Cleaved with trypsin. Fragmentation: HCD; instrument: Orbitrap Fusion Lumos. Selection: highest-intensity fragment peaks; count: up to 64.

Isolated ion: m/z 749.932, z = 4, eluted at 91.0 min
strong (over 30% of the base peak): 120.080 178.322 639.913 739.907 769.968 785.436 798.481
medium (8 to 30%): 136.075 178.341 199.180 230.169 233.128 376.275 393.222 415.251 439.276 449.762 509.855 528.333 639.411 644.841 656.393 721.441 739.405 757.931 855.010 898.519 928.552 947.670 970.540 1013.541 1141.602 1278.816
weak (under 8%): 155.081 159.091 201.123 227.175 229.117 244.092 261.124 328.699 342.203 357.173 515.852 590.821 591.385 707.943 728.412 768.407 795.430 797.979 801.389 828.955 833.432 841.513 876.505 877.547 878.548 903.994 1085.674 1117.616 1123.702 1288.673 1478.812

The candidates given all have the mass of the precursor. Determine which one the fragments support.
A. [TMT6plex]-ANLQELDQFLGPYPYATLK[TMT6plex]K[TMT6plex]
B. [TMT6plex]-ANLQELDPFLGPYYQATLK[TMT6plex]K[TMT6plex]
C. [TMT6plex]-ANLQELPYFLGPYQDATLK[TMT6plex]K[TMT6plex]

A
Looking at matched b and y ions, we get 18 for A, 9 for B and 8 for C.

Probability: 0.99
Explained peaks:
120.08: immonium F
136.08: immonium Y
155.08: internal-GP
201.12: internal-LD-CO
229.12: internal-LD
230.17: whole tag
233.13: internal-PY-CO
244.09: internal-DQ
261.12: internal-PY
376.28: y1
415.25: b2
509.86: y5++
528.33: b3
591.39: y6++
639.91: y7++
656.39: b4
721.44: y8++
768.41: b5-NH3
769.97: y9++
785.44: b5
798.48: y10++
898.52: b6
928.55: y12++
947.67: y4
1013.54: b7
1141.60: b8
1278.82: y7
1288.67: b9